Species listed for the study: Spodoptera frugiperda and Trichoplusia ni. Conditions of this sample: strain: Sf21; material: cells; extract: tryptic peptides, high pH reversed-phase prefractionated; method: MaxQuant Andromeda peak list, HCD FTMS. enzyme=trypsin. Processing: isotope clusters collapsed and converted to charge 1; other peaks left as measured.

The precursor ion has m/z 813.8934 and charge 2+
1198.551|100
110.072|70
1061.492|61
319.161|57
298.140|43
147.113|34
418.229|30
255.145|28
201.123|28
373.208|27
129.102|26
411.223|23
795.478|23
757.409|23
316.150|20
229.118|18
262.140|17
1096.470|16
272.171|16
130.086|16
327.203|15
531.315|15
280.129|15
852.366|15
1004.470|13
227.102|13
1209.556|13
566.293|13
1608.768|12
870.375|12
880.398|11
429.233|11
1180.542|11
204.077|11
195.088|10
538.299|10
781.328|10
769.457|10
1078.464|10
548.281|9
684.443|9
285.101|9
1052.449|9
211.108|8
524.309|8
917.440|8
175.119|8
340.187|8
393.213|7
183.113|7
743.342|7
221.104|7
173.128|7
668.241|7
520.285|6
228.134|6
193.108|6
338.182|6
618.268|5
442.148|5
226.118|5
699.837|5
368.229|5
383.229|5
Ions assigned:
110.072,imm H
129.102,y1-H2O+
130.086,y1-NH3+
147.113,y1+
195.088,internal HG
201.123,a2+
211.108,b2-H2O+
227.102,internal PE
229.118,b2+
262.140,y2+
298.140,b3-H2O+
316.150,b3+
319.161,y3+
338.182,internal SIH
340.187,internal PEL
411.223,b4-H2O+
418.229,y4+
429.233,b4+
442.148,internal HGSC(+57.02)
531.315,y5+
538.299,a5+
548.281,b5-H2O+
566.293,b5+
699.837,y13++
757.409,y7+
852.366,b8-H2O+
870.375,b8+
917.440,y8+
1004.470,y9+
1061.492,y10+
1078.464,b10-H2O+
1096.470,b10+
1180.542,y11-H2O+
1198.551,y11+
1209.556,b11+
Ranking:
1. EVSIHGSC(+57.02)PELVGDK (confidence 99%)
Elemental formula: C68H111N19O25S
Theoretical neutral mass: 1625.7719 Da
Precursor mass error: +0.2 ppm
Measured neutral mass: 1625.772 Da